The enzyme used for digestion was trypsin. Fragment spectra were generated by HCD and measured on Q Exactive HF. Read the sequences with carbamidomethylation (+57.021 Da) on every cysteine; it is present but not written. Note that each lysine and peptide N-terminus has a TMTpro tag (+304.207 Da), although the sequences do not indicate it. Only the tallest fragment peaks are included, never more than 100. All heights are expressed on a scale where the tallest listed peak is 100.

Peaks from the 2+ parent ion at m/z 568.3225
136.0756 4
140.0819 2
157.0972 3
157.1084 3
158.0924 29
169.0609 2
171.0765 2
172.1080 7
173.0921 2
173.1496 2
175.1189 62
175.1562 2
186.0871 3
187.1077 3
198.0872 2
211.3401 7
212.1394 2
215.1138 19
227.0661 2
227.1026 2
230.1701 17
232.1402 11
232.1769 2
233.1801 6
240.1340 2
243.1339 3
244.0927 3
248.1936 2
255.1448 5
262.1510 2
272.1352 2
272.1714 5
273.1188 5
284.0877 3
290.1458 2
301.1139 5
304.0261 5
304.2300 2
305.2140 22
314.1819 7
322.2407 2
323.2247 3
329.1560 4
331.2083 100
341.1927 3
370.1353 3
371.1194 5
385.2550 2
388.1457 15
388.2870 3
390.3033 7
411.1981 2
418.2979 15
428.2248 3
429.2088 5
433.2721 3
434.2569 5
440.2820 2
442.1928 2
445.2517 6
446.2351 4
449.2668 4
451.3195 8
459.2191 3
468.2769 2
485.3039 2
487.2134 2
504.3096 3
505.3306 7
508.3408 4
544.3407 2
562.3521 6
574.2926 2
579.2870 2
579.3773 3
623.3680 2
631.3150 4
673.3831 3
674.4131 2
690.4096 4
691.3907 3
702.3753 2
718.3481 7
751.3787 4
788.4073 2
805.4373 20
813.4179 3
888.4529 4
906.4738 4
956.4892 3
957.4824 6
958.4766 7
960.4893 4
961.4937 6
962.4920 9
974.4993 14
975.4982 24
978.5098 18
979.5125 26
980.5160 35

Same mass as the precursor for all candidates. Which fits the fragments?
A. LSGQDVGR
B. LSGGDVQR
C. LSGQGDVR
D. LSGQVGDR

A, sequence LSGQDVGR. For the b and y ions, the match counts are 12 for A, 7 for B, 9 for C and 10 for D.

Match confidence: 0.99
Ions assigned:
157.10 → internal VG
157.11 → y1-18
158.09 → y1-17
175.12 → y1
186.09 → internal GQ
215.11 → y2-17
232.14 → y2
244.09 → internal QD
273.12 → internal SGQ
301.11 → internal GQD
305.21 → cleaved tag
314.18 → y3-17
331.21 → y3
388.15 → internal SGQD
390.30 → a1
418.30 → b1
428.22 → y4-18
429.21 → y4-17
446.24 → y4
505.33 → b2
544.34 → b3-18
562.35 → b3
574.29 → y5
631.32 → y6
673.38 → b4-17
690.41 → b4
718.35 → y7
788.41 → b5-17
805.44 → b5